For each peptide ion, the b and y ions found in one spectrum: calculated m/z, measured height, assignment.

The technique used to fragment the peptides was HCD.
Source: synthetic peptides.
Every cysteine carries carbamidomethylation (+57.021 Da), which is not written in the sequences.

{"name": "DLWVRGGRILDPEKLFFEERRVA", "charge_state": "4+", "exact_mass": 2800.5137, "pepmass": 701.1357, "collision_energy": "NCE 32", "mz": [229.12, 251.17, 315.69, 470.76, 583.84, 641.36, 647.87, 670.37, 673.38, 692.38, 711.39, 712.39, 760.91, 818.45, 931.51, 1086.58], "intensity": [9, 10, 13, 5, 9, 100, 7, 3, 4, 5, 3, 3, 86, 6, 4, 4], "assignment": ["b2", "y4(2+)", "y5(2+)", "b8(2+)", "b10(2+)", "b11(2+)", "y10(2+)", "b5", "y16(3+)", "y17(3+)", "y18(3+)", "y11(2+)", "y12(2+)", "b14(2+)", "y15(2+)", "b18(2+)"]}

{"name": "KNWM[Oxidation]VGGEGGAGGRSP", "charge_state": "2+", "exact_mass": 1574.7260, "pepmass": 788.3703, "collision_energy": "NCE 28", "mz": [116.07, 243.15, 429.22, 473.25, 576.26, 658.33, 667.30, 675.33, 687.32, 724.32, 730.84, 844.39, 901.41, 918.41, 1000.48, 1147.52, 1333.60, 1447.64], "intensity": [11, 13, 15, 11, 8, 37, 11, 14, 19, 13, 20, 29, 100, 9, 54, 16, 14, 13], "assignment": ["y1", "b2", "b3", "y5", "b4", "y8", "y14(2+)", "b5", "b14(2+)", "y15(2+)", "b15(2+)", "y10", "y11", "b8", "y12", "y13", "y14", "y15"]}

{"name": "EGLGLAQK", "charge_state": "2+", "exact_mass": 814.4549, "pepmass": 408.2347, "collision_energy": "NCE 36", "mz": [147.11, 187.07, 230.15, 275.17, 346.21, 357.18, 459.29, 516.31, 629.40, 686.42], "intensity": [67, 22, 2, 37, 96, 1, 25, 100, 8, 6], "assignment": ["y1", "b2", "y4(2+)", "y2", "y3", "b4", "y4", "y5", "y6", "y7"]}

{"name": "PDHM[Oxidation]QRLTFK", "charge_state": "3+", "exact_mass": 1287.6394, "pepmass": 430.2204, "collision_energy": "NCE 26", "mz": [147.11, 213.09, 294.18, 391.17, 396.74, 447.72, 470.26, 498.24, 538.79, 571.77, 596.30, 939.51], "intensity": [70, 33, 24, 5, 6, 7, 8, 29, 94, 27, 100, 6], "assignment": ["y1", "b2", "y2", "b6(2+)", "y6(2+)", "b7(2+)", "y7(2+)", "b8(2+)", "y8(2+)", "b9(2+)", "y9(2+)", "y7"]}

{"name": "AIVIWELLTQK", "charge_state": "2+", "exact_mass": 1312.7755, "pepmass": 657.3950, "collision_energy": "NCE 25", "mz": [147.11, 185.13, 284.20, 376.22, 397.28, 459.26, 489.30, 515.80, 565.33, 602.39, 731.43, 825.49, 917.51, 1030.59, 1129.66], "intensity": [13, 47, 100, 26, 21, 14, 17, 15, 10, 16, 27, 18, 97, 53, 40], "assignment": ["y1", "b2", "b3", "y3", "b4", "y7(2+)", "y4", "y8(2+)", "y9(2+)", "y5", "y6", "b7", "y7", "y8", "y9"]}

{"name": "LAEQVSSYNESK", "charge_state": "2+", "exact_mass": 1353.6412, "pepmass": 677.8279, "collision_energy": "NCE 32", "mz": [147.11, 185.13, 234.14, 314.17, 363.19, 407.68, 442.23, 457.22, 477.23, 521.25, 541.30, 585.77, 628.33, 640.29, 727.33, 814.36, 913.43, 1041.48, 1170.53, 1241.56], "intensity": [2, 44, 14, 17, 7, 1, 13, 1, 17, 1, 5, 1, 1, 15, 25, 100, 47, 15, 13, 7], "assignment": ["y1", "b2", "y2", "b3", "y3", "y7(2+)", "b4", "y8(2+)", "y4", "y9(2+)", "b5", "y10(2+)", "b6", "y5", "y6", "y7", "y8", "y9", "y10", "y11"]}

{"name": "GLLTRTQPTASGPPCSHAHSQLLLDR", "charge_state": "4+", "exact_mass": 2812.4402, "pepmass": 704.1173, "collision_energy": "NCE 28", "mz": [171.11, 175.12, 284.20, 321.70, 385.24, 385.73, 403.23, 434.26, 484.78, 491.28, 511.92, 516.31, 520.30, 526.80, 541.35, 544.28, 563.28, 563.81, 592.29, 595.33, 615.97, 629.40, 640.85, 642.39, 682.01, 718.86, 767.38, 770.45, 810.41, 815.91, 844.09, 844.42, 880.45, 881.79, 887.94, 923.45, 968.55, 973.98, 981.55, 1022.51, 1039.59, 1052.58, 1126.62, 1183.64], "intensity": [24, 9, 5, 1, 2, 11, 2, 7, 19, 3, 2, 2, 14, 2, 5, 62, 23, 9, 22, 5, 8, 2, 3, 4, 45, 5, 44, 66, 5, 93, 33, 100, 3, 62, 87, 56, 7, 12, 3, 20, 10, 2, 6, 15], "assignment": ["b2", "y1", "b3", "b6(2+)", "b4", "b7(2+)", "y3", "b8(2+)", "b9(2+)", "y8(2+)", "y13(3+)", "y4", "b10(2+)", "y9(2+)", "b5", "y14(3+)", "y15(3+)", "b11(2+)", "y16(3+)", "y10(2+)", "y17(3+)", "y5", "b13(2+)", "b6", "y19(3+)", "y12(2+)", "y13(2+)", "b7", "y22(3+)", "y14(2+)", "y23(3+)", "y15(2+)", "b25(3+)", "y24(3+)", "y16(2+)", "y17(2+)", "b9", "y18(2+)", "y8", "y19(2+)", "b10", "y9", "b11", "b12"]}

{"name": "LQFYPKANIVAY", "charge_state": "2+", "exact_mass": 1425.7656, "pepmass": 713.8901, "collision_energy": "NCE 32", "mz": [182.08, 242.15, 253.12, 352.19, 389.22, 481.76, 538.30, 552.28, 649.33, 848.47, 875.50, 962.51, 1038.56, 1075.59, 1174.66, 1185.63, 1245.70], "intensity": [72, 100, 50, 2, 40, 6, 6, 9, 2, 6, 30, 53, 11, 59, 12, 16, 3], "assignment": ["y1", "b2", "y2", "y3", "b3", "b8(2+)", "b9(2+)", "b4", "b5", "b7", "y8", "b8", "y9", "b9", "b10", "y10", "b11"]}